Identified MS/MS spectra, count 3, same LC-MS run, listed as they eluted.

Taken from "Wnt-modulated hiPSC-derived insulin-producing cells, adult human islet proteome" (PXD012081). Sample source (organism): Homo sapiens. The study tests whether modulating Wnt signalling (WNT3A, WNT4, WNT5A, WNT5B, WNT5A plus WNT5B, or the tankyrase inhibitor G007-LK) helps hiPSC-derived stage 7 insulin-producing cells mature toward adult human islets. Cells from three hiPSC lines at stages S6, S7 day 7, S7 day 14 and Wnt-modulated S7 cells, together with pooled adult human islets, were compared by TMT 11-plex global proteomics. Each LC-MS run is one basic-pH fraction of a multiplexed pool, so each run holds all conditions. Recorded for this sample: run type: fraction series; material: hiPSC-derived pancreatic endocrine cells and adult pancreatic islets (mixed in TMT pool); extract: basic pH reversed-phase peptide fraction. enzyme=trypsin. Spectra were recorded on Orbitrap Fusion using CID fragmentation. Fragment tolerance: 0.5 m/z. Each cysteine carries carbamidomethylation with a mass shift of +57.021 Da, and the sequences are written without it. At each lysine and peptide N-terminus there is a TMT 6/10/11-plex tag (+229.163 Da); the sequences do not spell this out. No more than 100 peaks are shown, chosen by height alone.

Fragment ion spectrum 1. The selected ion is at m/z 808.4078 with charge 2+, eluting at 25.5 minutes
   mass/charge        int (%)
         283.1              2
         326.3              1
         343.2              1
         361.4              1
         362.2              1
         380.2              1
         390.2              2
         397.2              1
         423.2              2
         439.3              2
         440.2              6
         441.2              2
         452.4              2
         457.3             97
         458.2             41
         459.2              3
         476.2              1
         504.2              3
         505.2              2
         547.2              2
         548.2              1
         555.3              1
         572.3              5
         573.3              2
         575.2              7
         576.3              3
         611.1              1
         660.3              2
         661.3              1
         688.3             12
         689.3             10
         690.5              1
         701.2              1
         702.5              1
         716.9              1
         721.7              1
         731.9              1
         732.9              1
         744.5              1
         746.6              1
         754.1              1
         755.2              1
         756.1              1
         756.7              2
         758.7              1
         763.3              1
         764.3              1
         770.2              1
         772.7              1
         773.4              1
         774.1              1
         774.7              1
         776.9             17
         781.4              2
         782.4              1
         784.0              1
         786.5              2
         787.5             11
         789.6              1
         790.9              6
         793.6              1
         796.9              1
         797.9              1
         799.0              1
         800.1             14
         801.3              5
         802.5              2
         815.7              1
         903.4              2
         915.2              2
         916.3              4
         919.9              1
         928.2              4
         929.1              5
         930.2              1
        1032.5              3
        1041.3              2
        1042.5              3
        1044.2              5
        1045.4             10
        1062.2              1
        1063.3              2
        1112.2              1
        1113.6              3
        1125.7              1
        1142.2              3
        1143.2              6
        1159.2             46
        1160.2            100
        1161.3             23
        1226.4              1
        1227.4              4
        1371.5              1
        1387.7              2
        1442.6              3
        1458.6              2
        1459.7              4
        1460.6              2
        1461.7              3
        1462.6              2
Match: CNAIINEDPNAR
Estimated confidence: very high
Mods: only the fixed ones
Monoisotopic mass: 1614.7987 Da
Matched intensity: 41%
Organism: Homo sapiens
Peaks accounted for:
457.3	y4
572.3	y5
390.2	b1
504.2	b2
575.2	b3
688.3	b4
1159.2	b8
439.3	y4-H2O
440.2	y4-NH3
441.2	y4-NH3 isotope
458.2	y4 isotope
573.3	y5 isotope
576.3	b3 isotope

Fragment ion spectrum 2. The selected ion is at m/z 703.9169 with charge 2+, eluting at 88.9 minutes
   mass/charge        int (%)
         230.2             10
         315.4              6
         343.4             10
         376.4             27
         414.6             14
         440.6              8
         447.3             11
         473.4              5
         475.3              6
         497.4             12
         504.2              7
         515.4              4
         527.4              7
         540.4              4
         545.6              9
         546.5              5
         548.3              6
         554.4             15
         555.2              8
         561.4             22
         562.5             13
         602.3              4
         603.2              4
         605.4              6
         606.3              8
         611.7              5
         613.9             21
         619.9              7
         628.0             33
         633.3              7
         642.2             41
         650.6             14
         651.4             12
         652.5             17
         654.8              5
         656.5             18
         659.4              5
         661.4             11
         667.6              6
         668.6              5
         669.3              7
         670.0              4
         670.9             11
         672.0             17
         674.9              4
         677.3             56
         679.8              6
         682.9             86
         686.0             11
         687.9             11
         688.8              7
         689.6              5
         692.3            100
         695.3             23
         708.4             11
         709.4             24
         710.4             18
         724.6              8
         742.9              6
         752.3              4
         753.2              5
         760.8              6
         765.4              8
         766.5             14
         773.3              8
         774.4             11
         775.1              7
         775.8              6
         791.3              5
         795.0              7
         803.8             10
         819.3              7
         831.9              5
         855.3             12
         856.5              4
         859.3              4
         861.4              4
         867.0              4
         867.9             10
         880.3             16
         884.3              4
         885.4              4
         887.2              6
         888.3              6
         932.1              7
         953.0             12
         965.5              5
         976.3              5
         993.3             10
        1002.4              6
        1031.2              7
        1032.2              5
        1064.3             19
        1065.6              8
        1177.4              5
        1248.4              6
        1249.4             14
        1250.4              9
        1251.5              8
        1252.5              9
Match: IALNCMVK
Estimated confidence: high
Mods: only the fixed ones
Monoisotopic mass: 1405.8191 Da
Matched intensity: 11%
Organism: Homo sapiens
Peaks accounted for:
376.4	y1
475.3	y2
606.3	y3
766.5	y4
497.4	y6^2+
343.4	b1
414.6	b2
527.4	b3
315.4	a1
695.3	p-H2O^2+

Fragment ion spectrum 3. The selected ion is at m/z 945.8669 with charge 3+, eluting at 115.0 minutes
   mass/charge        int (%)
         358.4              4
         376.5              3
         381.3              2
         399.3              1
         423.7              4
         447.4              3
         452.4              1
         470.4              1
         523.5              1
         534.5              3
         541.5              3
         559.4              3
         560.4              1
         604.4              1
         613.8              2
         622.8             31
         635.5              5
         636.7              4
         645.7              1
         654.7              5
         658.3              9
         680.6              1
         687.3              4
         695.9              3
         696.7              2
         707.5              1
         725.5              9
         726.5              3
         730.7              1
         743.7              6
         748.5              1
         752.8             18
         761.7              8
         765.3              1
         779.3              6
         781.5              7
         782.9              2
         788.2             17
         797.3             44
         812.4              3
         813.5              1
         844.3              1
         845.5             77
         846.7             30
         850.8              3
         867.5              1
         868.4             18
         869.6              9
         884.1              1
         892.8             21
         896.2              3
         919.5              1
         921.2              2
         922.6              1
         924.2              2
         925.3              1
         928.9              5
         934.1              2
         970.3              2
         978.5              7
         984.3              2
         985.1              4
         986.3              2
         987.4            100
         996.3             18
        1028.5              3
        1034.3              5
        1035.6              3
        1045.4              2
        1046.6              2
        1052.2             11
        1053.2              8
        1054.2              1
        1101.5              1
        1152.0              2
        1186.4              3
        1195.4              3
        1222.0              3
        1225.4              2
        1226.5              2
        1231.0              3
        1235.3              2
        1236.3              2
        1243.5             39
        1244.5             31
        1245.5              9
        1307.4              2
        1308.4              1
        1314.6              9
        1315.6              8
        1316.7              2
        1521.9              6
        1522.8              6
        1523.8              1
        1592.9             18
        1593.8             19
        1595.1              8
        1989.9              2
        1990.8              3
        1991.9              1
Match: GAPPAGTSPSPGTTLAPTTVPITSAK
Estimated confidence: very high
Mods: only the fixed ones
Monoisotopic mass: 2834.5795 Da
Matched intensity: 69%
Organism: Homo sapiens
Peaks accounted for:
635.5	y4
1045.4	y8
1243.5	y10
622.8	y10^2+
1314.6	y11
658.3	y11^2+
892.8	y16^2+
868.4	b8
1052.2	b10
1521.9	b15
1592.9	b16
797.3	b16^2+
1990.8	b20
996.3	b20^2+
695.9	b14-H2O^2+
987.4	b20-H2O^2+
752.8	b15-H2O^2+ or b15-NH3^2+
788.2	b16-H2O^2+ or b16-NH3^2+
845.5	y6 or b17^2+
869.6	b8 isotope
1046.6	y8 isotope
1053.2	b10 isotope
1244.5	y10 isotope
1315.6	y11 isotope
1522.8	b15 isotope
1593.8	b16 isotope
1991.9	b20 isotope